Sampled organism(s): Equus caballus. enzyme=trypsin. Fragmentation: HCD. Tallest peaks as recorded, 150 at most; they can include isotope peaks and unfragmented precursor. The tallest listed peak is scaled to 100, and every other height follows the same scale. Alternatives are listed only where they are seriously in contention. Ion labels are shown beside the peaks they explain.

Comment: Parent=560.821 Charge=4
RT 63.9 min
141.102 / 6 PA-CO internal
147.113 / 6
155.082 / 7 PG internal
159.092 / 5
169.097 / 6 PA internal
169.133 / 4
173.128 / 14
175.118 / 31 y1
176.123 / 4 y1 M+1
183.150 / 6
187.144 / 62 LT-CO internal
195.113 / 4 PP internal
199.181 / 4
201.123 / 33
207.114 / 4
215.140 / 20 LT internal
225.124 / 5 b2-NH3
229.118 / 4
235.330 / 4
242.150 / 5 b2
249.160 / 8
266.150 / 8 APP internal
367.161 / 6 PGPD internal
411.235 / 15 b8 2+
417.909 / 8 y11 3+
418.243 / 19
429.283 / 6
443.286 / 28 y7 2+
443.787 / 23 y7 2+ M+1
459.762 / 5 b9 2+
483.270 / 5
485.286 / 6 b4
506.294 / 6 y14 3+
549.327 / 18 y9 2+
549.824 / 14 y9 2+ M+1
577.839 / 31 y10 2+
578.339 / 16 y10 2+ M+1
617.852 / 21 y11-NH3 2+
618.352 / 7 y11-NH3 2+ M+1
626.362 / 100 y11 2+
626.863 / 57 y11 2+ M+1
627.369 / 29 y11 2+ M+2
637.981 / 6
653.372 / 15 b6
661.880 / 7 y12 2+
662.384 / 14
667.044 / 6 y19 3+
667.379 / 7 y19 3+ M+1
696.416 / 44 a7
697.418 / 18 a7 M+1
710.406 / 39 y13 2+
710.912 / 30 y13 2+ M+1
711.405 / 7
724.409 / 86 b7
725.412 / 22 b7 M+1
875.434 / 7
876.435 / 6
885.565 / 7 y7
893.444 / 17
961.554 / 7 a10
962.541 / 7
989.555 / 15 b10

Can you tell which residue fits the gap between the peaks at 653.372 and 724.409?
Observed 71.037, residue mass 71.037, matched to alanine (A).

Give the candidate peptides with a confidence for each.
LQSRPAAPPAPGPDQLTLRVR, 0.99

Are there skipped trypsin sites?
The peptide has 1, after R19.

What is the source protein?
Synaptic vesicle membrane protein VAT-1 homolog (VAT1, F6XC16), residues 71 to 91.

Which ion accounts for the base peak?
At m/z 626.362 the ion is y11 2+, which denotes the last 11 residues (PGPDQLTLRVR), charge 2+.

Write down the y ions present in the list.
y1, y7, y9, y10, y11, y12, y13, y14 and y19.